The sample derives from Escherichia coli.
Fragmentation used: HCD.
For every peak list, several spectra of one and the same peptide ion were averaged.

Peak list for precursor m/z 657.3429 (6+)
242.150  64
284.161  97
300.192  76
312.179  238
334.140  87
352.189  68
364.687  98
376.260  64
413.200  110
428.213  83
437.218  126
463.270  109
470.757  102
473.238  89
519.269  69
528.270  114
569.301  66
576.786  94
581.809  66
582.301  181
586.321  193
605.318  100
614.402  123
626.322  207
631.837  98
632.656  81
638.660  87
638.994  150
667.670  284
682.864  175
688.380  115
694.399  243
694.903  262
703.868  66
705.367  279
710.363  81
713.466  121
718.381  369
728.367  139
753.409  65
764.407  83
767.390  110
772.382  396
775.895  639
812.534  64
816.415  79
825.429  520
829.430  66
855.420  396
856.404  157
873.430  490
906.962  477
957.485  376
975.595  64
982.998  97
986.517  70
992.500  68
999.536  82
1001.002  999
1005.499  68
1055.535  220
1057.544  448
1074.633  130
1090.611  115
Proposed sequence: LAVGYTLDELMNDITGGRTPASFEPSIDYVVTKIPR
Estimated confidence: 0.60
Ions assigned:
614.402  y5
713.466  y6
812.534  y7
975.595  y8
1090.611  y9
694.399  y12^2+
463.270  y12^3+
605.318  b6
1057.544  b10-H2O
694.903  y12^2+ 13C